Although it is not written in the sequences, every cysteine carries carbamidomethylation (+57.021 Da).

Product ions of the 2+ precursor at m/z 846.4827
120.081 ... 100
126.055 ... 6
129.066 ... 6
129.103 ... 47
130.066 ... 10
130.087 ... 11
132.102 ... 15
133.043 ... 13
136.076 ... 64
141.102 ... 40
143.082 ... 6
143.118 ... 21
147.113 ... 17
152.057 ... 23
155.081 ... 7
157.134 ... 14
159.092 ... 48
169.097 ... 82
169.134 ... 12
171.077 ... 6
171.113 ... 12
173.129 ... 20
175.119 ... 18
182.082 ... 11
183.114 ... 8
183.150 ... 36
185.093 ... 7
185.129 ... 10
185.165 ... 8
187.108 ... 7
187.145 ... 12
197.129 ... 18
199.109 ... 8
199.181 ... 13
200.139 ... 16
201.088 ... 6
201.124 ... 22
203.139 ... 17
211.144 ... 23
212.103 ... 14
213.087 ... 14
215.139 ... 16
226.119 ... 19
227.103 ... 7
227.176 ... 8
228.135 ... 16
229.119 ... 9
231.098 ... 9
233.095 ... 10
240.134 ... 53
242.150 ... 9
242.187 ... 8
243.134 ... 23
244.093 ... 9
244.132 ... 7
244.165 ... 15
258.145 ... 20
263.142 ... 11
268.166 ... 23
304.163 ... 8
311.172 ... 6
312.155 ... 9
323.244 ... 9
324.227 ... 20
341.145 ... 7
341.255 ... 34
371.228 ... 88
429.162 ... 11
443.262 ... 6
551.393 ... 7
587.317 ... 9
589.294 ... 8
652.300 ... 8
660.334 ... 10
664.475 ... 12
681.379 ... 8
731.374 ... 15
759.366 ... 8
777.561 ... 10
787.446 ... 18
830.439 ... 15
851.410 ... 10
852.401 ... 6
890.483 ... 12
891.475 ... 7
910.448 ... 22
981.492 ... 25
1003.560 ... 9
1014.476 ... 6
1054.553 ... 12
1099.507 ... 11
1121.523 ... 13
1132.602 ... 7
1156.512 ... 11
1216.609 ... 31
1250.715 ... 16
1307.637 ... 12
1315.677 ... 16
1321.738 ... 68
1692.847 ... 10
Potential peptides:
#1 KLVPLLLEDGGDAPAAL - 0.99
PTMs: none | Formula: C77H130N18O24 | Monoisotopic mass: 1690.9505 Da | Share of listed intensity explained: 17% | Taxon: Mus musculus | Observed mass: 1690.951 Da | Residues whose order the peaks leave open: K1-L2, P4-L5, E8-A13, P14-A15
Annotation: {"y1": 132.102, "y2-H2O": 185.129, "y2": 203.139, "b2": 242.187, "b3-H2O": 323.244, "b3-NH3": 324.227, "b3": 341.255, "y4": 371.228, "b5": 551.393, "b6": 664.475, "b7": 777.561, "b13": 1321.738}

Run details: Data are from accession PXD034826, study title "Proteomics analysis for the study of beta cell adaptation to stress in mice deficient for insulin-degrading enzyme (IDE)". Taxon: Mus musculus. The sample: strain: NOD; material: pancreatic islets. Proteins were proteolysed with trypsin. Analysis was carried out on timsTOF. Fragments with a clear isotope pattern were recalculated as singly charged ions.